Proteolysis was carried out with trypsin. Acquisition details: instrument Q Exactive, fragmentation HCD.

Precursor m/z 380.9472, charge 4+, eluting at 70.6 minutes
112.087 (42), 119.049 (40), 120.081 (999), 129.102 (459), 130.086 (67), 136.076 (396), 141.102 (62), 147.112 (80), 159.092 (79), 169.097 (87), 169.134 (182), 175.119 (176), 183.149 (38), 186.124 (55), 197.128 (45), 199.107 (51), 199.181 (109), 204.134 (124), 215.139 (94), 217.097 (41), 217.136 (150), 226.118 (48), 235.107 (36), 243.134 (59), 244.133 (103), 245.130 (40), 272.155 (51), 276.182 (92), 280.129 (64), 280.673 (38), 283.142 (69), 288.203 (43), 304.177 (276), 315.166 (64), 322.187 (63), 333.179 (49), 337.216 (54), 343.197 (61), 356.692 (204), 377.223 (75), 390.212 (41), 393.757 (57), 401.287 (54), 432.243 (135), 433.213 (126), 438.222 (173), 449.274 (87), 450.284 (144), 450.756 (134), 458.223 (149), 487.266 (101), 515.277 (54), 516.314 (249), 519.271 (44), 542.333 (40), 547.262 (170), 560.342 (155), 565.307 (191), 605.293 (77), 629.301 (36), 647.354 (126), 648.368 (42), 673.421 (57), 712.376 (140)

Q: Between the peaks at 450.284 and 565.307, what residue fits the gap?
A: Gap of 115.023 observed, consistent with residue mass 115.027 for aspartate (D).

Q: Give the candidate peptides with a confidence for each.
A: RFENVYFDKFR
Reliability: very high

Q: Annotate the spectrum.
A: 112.087 [immonium R-NH3], 120.081 [immonium F], 136.076 [immonium Y], 175.119 [y1], 276.182 [a2], 304.177 [b2], 322.187 [y2], 356.692 [y5(2+)], 433.213 [b3], 438.222 [y6(2+)], 450.284 [y3], 547.262 [b4], 565.307 [y4], 629.301 [b5-NH3], 712.376 [y5]